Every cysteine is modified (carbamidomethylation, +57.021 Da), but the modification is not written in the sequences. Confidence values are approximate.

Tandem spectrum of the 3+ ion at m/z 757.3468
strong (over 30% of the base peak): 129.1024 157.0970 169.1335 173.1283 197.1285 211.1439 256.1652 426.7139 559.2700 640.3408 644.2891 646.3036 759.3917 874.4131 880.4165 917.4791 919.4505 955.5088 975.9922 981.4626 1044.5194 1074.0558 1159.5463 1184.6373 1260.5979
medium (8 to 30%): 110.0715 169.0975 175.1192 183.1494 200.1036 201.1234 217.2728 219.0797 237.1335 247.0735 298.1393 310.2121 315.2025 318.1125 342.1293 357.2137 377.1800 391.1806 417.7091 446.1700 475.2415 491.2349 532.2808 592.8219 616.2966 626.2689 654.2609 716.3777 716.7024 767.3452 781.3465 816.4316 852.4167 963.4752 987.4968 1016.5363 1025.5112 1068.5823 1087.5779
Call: SIPIMEDGGGGSSTPEDPAEAPR
Assignment confidence: 0.60
Alternatives: none found
Peak identities:
y_1: 175.1192
y_6: 640.3408
y_9: 981.4626
y_9++: 491.2349
b_2: 201.1234
a_2: 173.1283

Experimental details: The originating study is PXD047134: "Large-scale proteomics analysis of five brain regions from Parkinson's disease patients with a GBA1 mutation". The analysed material came from Homo sapiens. Sample details: material: brain tissue; clinical group: control. The proteins underwent trypsin digestion. MS2 spectra: HCD, acquired on Q Exactive HF.